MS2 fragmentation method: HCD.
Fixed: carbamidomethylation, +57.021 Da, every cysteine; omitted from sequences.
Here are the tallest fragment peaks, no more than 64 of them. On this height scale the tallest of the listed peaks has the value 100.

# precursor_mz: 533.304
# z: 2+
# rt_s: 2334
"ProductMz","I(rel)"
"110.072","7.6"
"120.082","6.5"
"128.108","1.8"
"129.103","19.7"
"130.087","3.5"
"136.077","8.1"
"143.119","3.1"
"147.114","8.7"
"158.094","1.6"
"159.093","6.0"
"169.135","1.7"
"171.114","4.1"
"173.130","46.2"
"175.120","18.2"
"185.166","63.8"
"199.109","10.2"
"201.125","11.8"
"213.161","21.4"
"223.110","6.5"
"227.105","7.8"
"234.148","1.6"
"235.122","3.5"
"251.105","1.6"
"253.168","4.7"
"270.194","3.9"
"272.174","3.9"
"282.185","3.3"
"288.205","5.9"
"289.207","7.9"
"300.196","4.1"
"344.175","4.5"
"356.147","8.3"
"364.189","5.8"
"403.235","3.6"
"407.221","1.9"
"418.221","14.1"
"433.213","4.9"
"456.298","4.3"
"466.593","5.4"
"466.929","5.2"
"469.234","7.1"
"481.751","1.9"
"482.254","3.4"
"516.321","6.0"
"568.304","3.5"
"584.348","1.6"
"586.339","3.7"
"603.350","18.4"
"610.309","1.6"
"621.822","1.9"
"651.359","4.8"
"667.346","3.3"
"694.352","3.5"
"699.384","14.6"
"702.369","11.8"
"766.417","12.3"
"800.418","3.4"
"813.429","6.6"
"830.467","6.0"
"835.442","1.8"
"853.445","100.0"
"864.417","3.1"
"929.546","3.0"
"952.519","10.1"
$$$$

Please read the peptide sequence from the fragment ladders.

Taking the precursor at m/z 533.304 with its charge of 2+, we get a neutral mass of 1064.593 Da.

y series, reading in from the C-terminus, initial value water plus a proton (19.018):
y1 175.120: +156.102 = R
y3 403.235: +228.115 = a gap that may be D + L/I, or E + V (this step gives no order)
y4 516.321: +113.086 = L/I
y5 603.350: +87.029 = S
y6 766.417: +163.067 = Y
y7 853.445: +87.028 = S
y8 952.519: +99.074 = V
The whole peptide (MH+) lies 113.08 above the last y ion, matching L/I

b series, N-terminal residue first, counted from a proton (1.007):
b2 213.161: +212.154 = a gap that may be L/I + V (this step gives no order)
b3 300.196: +87.035 = S

These singly charged ions give only part of the sequence: LVSYSL(228.115 Da)R. Read L as L or I.

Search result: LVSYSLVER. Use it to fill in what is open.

228.115: VE, 228.111 by calculation
Peptide mass: 1064.587 Da (calculated).

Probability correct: 99%
Fragment ions: y1 (175.120); y3 (403.235); y4 (516.321); y5 (603.350); y6 (766.417); y7 (853.445); y8 (952.519); b2 (213.161); b3 (300.196); y1-NH3 (158.094); y7-H2O (835.442); y7-H2O++ (418.221); b3-H2O (282.185); a2 (185.166); int SL-CO (173.130); int SL (201.125); int SY-CO (223.110); int SY (251.105); int YSL (364.189); immonium Y (136.077)